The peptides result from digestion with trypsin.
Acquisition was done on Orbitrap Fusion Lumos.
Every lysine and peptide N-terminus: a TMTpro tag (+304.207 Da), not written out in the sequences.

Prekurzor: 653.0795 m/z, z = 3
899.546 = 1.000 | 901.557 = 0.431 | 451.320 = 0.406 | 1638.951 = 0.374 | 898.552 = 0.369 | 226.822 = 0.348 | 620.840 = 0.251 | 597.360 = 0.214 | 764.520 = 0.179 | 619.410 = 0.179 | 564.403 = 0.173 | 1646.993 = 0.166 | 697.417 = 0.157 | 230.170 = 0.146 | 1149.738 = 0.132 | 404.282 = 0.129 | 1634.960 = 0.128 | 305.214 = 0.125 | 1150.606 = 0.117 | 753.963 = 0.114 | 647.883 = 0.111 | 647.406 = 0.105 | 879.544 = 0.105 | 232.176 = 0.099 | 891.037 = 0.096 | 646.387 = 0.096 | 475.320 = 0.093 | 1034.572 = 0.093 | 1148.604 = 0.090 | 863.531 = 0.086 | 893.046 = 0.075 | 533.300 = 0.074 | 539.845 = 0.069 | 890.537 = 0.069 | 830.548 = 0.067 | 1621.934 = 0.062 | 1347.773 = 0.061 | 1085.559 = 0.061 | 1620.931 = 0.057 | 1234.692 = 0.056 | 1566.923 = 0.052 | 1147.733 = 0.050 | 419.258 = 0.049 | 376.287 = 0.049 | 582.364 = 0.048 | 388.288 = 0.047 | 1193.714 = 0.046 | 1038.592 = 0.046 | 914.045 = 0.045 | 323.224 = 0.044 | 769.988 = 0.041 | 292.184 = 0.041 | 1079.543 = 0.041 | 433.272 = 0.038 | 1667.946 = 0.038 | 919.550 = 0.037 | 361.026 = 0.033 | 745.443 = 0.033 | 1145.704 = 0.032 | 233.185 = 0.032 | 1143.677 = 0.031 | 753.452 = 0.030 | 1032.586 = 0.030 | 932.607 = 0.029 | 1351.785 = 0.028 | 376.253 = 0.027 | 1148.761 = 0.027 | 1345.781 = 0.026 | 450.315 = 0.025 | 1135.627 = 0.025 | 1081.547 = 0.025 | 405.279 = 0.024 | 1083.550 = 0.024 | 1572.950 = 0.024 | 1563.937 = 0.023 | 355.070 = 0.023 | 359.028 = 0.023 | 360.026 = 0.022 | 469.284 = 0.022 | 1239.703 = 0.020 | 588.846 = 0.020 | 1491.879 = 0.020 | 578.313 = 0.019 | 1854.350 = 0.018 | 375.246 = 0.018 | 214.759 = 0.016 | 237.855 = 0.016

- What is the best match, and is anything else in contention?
  NNIKDTVIK
Posterior probability: 99%

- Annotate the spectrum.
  {"whole tag": 305.214, "b1": 419.258, "y1": 451.320, "b2": 533.300, "b4²⁺": 539.845, "y2": 564.403, "b5-NH3²⁺": 588.846, "b5²⁺": 597.360, "b3": 646.387, "parent-NH3³⁺": 647.406, "b6²⁺": 647.883, "b7²⁺": 697.417, "b8-NH3²⁺": 745.443, "b8²⁺": 753.963, "y4": 764.520, "y8²⁺": 769.988, "y5": 879.544, "b5": 1193.714}

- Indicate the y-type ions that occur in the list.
  y1, y2, y4, y5 and y8.

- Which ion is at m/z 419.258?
  At m/z 419.258: b1, corresponding to the first residue (N), charge 1+.

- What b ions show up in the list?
  b1, b2, b3, b4, b5, b6, b7 and b8.